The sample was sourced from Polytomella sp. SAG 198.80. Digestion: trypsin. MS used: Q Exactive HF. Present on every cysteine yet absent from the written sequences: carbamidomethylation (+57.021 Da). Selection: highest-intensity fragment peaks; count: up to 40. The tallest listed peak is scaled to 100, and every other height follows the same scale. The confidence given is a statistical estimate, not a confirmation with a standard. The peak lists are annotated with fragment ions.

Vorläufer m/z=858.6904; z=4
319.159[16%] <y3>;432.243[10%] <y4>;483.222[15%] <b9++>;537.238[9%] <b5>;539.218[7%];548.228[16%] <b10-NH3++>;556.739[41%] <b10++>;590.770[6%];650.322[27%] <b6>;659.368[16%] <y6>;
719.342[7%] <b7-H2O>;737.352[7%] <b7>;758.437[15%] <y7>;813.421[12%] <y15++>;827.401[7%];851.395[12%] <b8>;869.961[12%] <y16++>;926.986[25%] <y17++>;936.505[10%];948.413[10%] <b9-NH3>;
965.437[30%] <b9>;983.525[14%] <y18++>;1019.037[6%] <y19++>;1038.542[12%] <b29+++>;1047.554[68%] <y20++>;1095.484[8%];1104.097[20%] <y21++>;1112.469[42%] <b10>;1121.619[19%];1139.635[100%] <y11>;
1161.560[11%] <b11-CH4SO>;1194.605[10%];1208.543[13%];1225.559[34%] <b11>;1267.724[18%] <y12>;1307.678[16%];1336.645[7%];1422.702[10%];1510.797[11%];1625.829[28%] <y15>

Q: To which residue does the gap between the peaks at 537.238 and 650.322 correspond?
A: Difference 113.084, in line with leucine or isoleucine (L/I) (residue mass 113.084).

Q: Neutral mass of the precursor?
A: 3430.732 Da; that is (m/z − 1.00728) times 4.

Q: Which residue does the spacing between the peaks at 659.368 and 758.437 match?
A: The two peaks differ by 99.069; this matches valine (V), residue mass 99.068.

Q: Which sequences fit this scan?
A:
  GHLDNISNNM[Oxidation]LIGAINIDNEKPNAVVNLLN[Deamidated]GK: 95%

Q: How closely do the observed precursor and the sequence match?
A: The calculated m/z comes out at 858.6951, for an error of -5.5 ppm.

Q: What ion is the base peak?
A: m/z 1139.635 is assigned as y11, that is, the last 11 residues (PNAVVNLLNGK), charge 1+.

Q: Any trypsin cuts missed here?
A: Missed cleavages: none.

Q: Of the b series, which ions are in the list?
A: b5, b6, b7, b8, b9, b10, b11 and b29.